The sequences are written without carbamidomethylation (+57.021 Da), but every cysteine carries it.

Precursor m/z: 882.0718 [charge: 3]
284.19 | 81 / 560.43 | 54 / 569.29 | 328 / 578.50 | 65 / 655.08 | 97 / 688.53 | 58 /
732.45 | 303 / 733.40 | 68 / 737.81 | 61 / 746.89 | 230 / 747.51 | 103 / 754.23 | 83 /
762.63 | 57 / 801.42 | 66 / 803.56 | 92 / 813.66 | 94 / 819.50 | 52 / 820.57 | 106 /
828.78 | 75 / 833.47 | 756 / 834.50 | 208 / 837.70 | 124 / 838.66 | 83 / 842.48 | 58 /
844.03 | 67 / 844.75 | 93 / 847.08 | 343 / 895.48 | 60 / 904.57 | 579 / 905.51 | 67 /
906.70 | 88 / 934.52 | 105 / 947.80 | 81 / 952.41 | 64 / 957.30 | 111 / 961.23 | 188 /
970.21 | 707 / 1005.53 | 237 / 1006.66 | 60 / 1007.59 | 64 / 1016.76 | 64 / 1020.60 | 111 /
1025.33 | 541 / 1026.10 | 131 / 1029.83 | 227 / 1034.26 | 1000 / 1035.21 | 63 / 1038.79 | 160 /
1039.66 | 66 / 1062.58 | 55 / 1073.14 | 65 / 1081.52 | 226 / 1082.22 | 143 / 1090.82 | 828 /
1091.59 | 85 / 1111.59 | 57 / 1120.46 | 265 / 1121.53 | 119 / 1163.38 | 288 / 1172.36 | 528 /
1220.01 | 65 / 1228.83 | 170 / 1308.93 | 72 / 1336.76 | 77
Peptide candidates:
* STLYLQMDSLRSEDTATYYCAR: 99%
Mods: only the fixed ones
Calculated monoisotopic mass: 2643.1945 Da
Share of listed intensity explained: 74%
Cleavages seen: 14 of 21
Order not fixed by the main ion series: S1-T2, S12-D14, T15-A16, Y19-R22
Explained peaks:
284.19 | 81 "b3-H2O+" / 560.43 | 54 "b5-H2O+" / 569.29 | 328 "y4+" / 578.50 | 65 "b5+" / 655.08 | 97 "b11++" / 688.53 | 58 "b6-H2O+" /
732.45 | 303 "y5+" / 733.40 | 68 "y5+ 13C" / 737.81 | 61 "none" / 746.89 | 230 "y12++" / 747.51 | 103 "none" / 754.23 | 83 "b13-H2O++" /
762.63 | 57 "none" / 801.42 | 66 "none" / 803.56 | 92 "y13++" / 813.66 | 94 "none" / 819.50 | 52 "none" / 820.57 | 106 "b14++ or b7-NH3+" /
828.78 | 75 "none" / 833.47 | 756 "y6+" / 834.50 | 208 "y6+ 13C" / 837.70 | 124 "b7+" / 838.66 | 83 "b7+ 13C" / 842.48 | 58 "none" /
844.03 | 67 "none" / 844.75 | 93 "none" / 847.08 | 343 "y14++" / 895.48 | 60 "y15-H2O++" / 904.57 | 579 "y7+ or y15++" / 905.51 | 67 "none" /
906.70 | 88 "b16++" / 934.52 | 105 "b8-H2O+" / 947.80 | 81 "none" / 952.41 | 64 "b8+" / 957.30 | 111 "b17++" / 961.23 | 188 "y16-H2O++" /
970.21 | 707 "y16++" / 1005.53 | 237 "y8+" / 1006.66 | 60 "y8+ 13C" / 1007.59 | 64 "none" / 1016.76 | 64 "none" / 1020.60 | 111 "none" /
1025.33 | 541 "none" / 1026.10 | 131 "none" / 1029.83 | 227 "b18-H2O++" / 1034.26 | 1000 "y17++" / 1035.21 | 63 "none" / 1038.79 | 160 "b18++" /
1039.66 | 66 "none" / 1062.58 | 55 "none" / 1073.14 | 65 "none" / 1081.52 | 226 "none" / 1082.22 | 143 "none" / 1090.82 | 828 "y18++" /
1091.59 | 85 "none" / 1111.59 | 57 "none" / 1120.46 | 265 "y9+ or b19++" / 1121.53 | 119 "none" / 1163.38 | 288 "none" / 1172.36 | 528 "y19++" /
1220.01 | 65 "none" / 1228.83 | 170 "y20++" / 1308.93 | 72 "b11+" / 1336.76 | 77 "y11+"

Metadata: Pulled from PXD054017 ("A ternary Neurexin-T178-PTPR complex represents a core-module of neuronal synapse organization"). Species listed for the study: Mus musculus and Rattus norvegicus. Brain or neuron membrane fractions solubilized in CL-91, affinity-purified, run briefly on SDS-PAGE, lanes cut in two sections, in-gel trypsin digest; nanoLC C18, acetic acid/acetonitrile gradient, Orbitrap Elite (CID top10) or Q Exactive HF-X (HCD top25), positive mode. The sample: material: brain membrane fraction; treatment: affinity purification with anti-NLGN3; method: Orbitrap Elite, CID top10. Proteolysis was carried out with trypsin. Fragmentation = CID. Low-resolution MS/MS; allow 0.5 m/z on fragment masses.